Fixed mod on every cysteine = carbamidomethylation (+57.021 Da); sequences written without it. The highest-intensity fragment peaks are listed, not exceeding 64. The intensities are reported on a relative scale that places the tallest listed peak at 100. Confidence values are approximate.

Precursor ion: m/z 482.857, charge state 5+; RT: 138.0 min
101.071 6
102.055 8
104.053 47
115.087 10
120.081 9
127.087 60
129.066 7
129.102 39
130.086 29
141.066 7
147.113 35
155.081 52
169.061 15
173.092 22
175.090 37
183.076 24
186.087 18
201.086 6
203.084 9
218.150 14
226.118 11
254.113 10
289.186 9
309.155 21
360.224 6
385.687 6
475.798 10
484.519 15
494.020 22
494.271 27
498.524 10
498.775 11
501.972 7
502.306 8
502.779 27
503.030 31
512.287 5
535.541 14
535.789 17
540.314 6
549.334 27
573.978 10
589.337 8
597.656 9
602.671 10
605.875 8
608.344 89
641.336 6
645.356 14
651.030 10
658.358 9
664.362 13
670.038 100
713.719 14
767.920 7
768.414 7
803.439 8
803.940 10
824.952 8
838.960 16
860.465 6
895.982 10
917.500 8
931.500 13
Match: EAAMGQGFDRHLFALRHLAAAK
Posterior probability: 99%
Modified residues: none | Calculated monoisotopic mass: 2409.2488 Da | Backbone bonds with an ion: 15 of 21 | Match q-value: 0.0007 | Protein match: Carnitine O-palmitoyltransferase 2, mitochondrial (CPT2, P23786) | Protein's organism: Homo sapiens | Neutral mass: 2409.249 Da | Order taken from the database: E1-A2, R10-H11, A14-L18
Fragment matches:
101.071 6 imm Q
102.055 8 a1
104.053 47 imm M
115.087 10 ?
120.081 9 imm F
127.087 60 ?
129.066 7 ?
129.102 39 y1-H2O
130.086 29 y1-NH3
141.066 7 ?
147.113 35 y1
155.081 52 ?
169.061 15 ?
173.092 22 a2
175.090 37 internal-AM-CO
183.076 24 b2-H2O
186.087 18 internal-GQ
201.086 6 b2
203.084 9 internal-AM
218.150 14 y2
226.118 11 ?
254.113 10 b3-H2O
289.186 9 y3
309.155 21 ?
360.224 6 y4
385.687 6 ?
475.798 10 y9 2+
484.519 15 ?
494.020 22 ?
494.271 27 ?
498.524 10 ?
498.775 11 ?
501.972 7 y13 3+
502.306 8 y13 3+ M+1
502.779 27 ?
503.030 31 ?
512.287 5 ?
535.541 14 ?
535.789 17 ?
540.314 6 y14 3+
549.334 27 y10 2+
573.978 10 ?
589.337 8 y15 3+
597.656 9 ?
602.671 10 ?
605.875 8 y11 2+
608.344 89 y16 3+
641.336 6 ?
645.356 14 ?
651.030 10 y17 3+
658.358 9 ?
664.362 13 ?
670.038 100 y18 3+
713.719 14 y19 3+
767.920 7 ?
768.414 7 ?
803.439 8 ?
803.940 10 ?
824.952 8 ?
838.960 16 ?
860.465 6 ?
895.982 10 ?
917.500 8 ?
931.500 13 ?

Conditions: organism=Homo sapiens. Conditions of this sample: material: brain; extract: sarkosyl-insoluble fraction; method: label-free LC-MS/MS, Q Exactive Plus. Cleavage enzyme: trypsin. Frag. method: HCD.